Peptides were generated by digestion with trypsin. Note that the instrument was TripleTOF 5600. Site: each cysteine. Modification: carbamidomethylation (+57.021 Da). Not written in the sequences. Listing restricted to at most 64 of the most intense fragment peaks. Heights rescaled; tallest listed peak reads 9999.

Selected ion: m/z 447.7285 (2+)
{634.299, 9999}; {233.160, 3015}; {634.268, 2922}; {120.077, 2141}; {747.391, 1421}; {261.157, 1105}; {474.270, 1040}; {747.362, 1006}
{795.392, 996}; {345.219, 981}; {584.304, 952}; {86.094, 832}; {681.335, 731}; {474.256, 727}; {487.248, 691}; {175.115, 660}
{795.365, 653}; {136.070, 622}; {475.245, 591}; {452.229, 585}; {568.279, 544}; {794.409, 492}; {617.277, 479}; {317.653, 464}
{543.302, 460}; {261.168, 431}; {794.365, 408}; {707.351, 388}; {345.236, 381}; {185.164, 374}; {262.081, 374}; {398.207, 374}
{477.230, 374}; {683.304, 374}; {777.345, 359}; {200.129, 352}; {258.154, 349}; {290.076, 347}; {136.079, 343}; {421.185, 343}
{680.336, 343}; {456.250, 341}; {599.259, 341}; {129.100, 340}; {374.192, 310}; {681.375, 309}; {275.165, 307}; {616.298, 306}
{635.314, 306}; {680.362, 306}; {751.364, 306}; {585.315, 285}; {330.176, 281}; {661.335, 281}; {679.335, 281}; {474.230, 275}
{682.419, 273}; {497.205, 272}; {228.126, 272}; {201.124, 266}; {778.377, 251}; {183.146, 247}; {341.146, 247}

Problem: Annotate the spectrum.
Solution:
86.094	imm(L/I)
261.157	b2
317.653	y5 2+
345.219	y3
374.192	y6 2+
421.185	b3
456.250	y4-H2O
474.270	y4
616.298	y5-H2O
617.277	y5-NH3
634.299	y5
747.391	y6

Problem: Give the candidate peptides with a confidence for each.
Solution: FLCEGLR
How sure: 90%

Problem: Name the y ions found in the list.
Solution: y3, y4, y5 and y6.

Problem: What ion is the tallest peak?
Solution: At m/z 634.299 the ion is y5, which denotes the last 5 residues (CEGLR), charge 1+.